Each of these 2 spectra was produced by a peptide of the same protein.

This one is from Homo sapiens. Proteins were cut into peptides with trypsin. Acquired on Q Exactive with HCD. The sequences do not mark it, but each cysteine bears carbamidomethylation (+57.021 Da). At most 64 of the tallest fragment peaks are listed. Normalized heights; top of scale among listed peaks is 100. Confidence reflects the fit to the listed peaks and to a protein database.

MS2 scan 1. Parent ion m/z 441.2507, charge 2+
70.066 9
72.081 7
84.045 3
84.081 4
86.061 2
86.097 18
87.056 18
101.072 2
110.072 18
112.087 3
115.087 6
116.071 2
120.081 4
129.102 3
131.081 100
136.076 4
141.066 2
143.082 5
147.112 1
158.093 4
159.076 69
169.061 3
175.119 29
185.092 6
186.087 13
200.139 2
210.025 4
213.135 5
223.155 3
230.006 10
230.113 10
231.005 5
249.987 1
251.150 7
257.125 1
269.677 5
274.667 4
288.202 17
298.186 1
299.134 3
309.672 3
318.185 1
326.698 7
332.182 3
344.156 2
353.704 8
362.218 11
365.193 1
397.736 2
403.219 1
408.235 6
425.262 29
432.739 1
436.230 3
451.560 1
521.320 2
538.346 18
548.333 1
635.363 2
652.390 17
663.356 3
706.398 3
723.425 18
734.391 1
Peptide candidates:
1. SAANLHLR | 99%
Annotated peaks: imm(L/I) 86.097; imm(N) 87.056; imm(H) 110.072; imm(R-NH3) 112.087; int. AA-CO 115.087; a2 131.081; b2-H2O 141.066; int. AA 143.082; y1-NH3 158.093; b2 159.076; y1 175.119; int. AN 186.087; int. LH-CO 223.155; b3 230.113; int. LH 251.150; int. AAN 257.125; y4²⁺ 269.677; y2 288.202; y5-NH3²⁺ 318.185; y5²⁺ 326.698; b4 344.156; y6-NH3²⁺ 353.704; y6²⁺ 362.218; int. NLH 365.193; y7²⁺ 397.736; y3-NH3 408.235; y3 425.262; precursor-NH3²⁺ 432.739; int. ANLH 436.230; y4-NH3 521.320; y4 538.346; y5-NH3 635.363; y5 652.390; y6-NH3 706.398; y6 723.425

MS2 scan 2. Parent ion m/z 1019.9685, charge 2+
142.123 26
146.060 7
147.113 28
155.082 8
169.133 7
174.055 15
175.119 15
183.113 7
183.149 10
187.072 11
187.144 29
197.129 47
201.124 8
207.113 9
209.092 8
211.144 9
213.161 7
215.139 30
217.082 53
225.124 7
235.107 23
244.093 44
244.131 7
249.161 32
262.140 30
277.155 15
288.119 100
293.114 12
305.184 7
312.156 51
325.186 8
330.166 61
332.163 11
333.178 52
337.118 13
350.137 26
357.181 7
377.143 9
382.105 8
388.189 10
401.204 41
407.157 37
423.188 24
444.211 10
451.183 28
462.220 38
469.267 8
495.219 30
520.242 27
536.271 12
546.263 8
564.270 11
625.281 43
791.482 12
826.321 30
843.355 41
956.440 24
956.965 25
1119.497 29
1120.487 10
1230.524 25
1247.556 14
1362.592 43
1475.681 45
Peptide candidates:
1. ITDAYLDQYLW(diox)YEADK | 90%
Annotated peaks: y1 147.113; int. DA 187.072; a2 187.144; b2-H2O 197.129; int. AY-CO 207.113; b2 215.139; int. TD 217.082; int. AY 235.107; int. DQ 244.093; y2-H2O 244.131; int. YL-CO 249.161; y2 262.140; int. YL 277.155; int. TDA 288.119; int. YE 293.114; b3-H2O 312.156; b3 330.166; int. LW(diox) 332.163; y3 333.178; int. DAY 350.137; int. LDQ 357.181; b4 401.204; int. DQY 407.157; y4-H2O 444.211; int. TDAY 451.183; y4 462.220; int. YLDQ 520.242; a5 536.271; b5-H2O 546.263; b5 564.270; y5 625.281; y6-NH3 826.321; y6 843.355; y7 956.440; y8 1119.497; y9-NH3 1230.524; y9 1247.556; y10 1362.592; y11 1475.681

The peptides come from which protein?
Pre-mRNA-processing-splicing factor 8 (PRPF8, Q6P2Q9).